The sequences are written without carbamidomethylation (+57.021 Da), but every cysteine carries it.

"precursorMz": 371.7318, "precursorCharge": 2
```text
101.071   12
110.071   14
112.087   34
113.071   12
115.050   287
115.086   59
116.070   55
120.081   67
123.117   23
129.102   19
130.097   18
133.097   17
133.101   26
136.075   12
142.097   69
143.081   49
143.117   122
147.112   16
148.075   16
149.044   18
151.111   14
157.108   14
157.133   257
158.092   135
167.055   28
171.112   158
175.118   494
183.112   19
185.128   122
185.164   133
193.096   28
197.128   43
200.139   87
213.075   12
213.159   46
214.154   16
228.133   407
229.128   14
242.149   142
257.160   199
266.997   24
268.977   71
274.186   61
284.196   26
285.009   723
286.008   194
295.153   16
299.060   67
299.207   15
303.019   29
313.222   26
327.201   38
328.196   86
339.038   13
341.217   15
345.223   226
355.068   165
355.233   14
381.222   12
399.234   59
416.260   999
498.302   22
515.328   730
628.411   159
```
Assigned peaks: y(1) at 175.118, y(2) at 274.186, y(3) at 345.223, y(4) at 416.260, y(5) at 515.328, y(6) at 628.411, b(1) at 115.050, b(2) at 228.133, b(3) at 327.201, y(1)-H2O at 157.108, y(1)-NH3 at 158.092, y(2)-NH3 at 257.160, y(3)-NH3 at 328.196, y(4)-NH3 at 399.234, y(5)-NH3 at 498.302, a(2) at 200.139, a(3) at 299.207, internal AA-CO at 115.086, internal AA at 143.081, internal VA-CO at 143.117, internal VA at 171.112, internal LV-CO at 185.164, internal LV at 213.159, internal VAA at 242.149, internal LVA at 284.196, internal VAAV at 341.217, internal LVAA at 355.233, R-NH3 immonium at 112.087
Possible identities:
#1 [Carbamyl]-ALVAAVR [probable, 90%]
Modified residues: carbamylation on the N-terminus | Theoretical neutral mass: 741.4497 Da | Error: -0.9 ppm | Backbone bonds with an ion: 6 of 6 | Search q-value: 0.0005 | From protein: Albumin (Alb, P02770) | Position in protein: 213-219 | Species: Rattus norvegicus | Observed mass: 741.449 Da

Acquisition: The biological source of the sample is Rattus norvegicus. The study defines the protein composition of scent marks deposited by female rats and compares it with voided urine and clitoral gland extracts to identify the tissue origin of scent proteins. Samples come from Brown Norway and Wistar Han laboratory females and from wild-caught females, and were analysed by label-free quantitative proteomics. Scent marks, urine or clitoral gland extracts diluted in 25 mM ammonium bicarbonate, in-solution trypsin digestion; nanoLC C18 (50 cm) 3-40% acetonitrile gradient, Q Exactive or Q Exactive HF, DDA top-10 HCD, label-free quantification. Conditions of this sample: method: nanoLC-MS/MS, data-dependent acquisition, label-free. The protease here was trypsin.